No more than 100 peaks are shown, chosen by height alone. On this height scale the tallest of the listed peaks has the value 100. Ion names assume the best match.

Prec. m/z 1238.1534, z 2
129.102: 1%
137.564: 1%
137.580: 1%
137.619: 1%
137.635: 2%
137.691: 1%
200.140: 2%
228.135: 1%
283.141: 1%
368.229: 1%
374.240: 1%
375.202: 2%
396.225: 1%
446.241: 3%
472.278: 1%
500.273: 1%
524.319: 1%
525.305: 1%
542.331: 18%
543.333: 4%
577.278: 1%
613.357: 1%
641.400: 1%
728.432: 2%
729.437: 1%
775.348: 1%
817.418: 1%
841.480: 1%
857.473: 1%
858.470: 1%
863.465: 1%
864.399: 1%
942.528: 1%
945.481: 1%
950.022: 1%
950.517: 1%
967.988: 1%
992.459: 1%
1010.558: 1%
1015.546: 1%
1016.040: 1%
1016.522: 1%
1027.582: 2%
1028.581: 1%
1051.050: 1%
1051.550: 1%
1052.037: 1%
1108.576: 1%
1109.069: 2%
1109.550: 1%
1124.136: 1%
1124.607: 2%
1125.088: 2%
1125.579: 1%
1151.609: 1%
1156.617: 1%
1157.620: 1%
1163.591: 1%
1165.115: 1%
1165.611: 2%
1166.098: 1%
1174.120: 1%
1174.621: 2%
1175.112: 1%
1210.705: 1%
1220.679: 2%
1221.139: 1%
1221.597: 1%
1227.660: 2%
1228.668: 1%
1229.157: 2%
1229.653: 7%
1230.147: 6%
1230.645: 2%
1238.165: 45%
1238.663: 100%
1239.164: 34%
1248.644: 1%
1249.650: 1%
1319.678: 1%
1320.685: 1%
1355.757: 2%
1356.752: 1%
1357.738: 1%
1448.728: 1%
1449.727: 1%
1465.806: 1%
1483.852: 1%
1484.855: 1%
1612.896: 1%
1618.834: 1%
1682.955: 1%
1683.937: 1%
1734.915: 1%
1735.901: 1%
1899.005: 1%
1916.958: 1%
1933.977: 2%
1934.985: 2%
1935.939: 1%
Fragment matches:
y5: 542.331
parent-NH3(2+): 1229.653
parent-NH3(2+)+i: 1230.147
y5+i: 543.333
b4: 446.241
b18+i: 1934.985
b22(2+)+i: 1165.611
b18: 1933.977
parent-H2O(2+): 1229.157
y21(2+): 1124.607
parent-NH3(2+)+2i: 1230.645
y13: 1355.757
y12: 1227.660
y10: 1027.582
a2: 200.140
b21(2+)+i: 1109.069
y7: 728.432
b3: 375.202
b2: 228.135
y11: 1156.617
PAN internal: 283.141
y8: 857.473
b11: 1248.644
b22(2+): 1165.115
b13: 1448.728
b21(2+): 1108.576
y5-NH3: 525.305
y3: 374.240
y12+i: 1228.668
PANL internal: 396.225
y13+i: 1356.752
b13+i: 1449.727
y14: 1483.852
b20(2+): 1051.550
b11+i: 1249.650
y10+i: 1028.581
y6: 641.400
b8: 864.399
b12: 1319.678
b5: 577.278
b9: 992.459
y14+i: 1484.855
y10-NH3: 1010.558
y19(2+): 1015.546
b15: 1618.834
y19(2+)+i: 1016.040
y16: 1682.955
b12+i: 1320.685
y18(2+)+i: 950.517
y1-H2O: 129.102
y11+i: 1157.620
b18-NH3: 1916.958
b7-H2O: 775.348
y20(2+): 1051.050
y7+i: 729.437
y18(2+): 950.022
y8+i: 858.470
y18: 1899.005
Ranking:
1. NIFAMSEAQKKAEGIESVPANLK, 99%
Modifications: none | Theoretical neutral mass: 2474.2839 Da | Precursor mass error: +3.4 ppm | Explained intensity: 32% | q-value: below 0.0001 | Source protein: Glutamine synthetase (glnA, O59648) | Order taken from the database: N1-I2, S6-E7, G14-I15, P19-A20

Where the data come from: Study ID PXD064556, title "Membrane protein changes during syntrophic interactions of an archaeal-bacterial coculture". Species listed for the study: Nitratidesulfovibrio vulgaris str. Hildenborough and Methanococcus maripaludis S2. Conditions of this sample: treatment: monoculture; material: whole cells; medium: CCMA medium, anaerobic, 37 °C; time: stationary phase. Cleavage enzyme: trypsin. MS2 spectra: HCD, acquired on Orbitrap Exploris 480.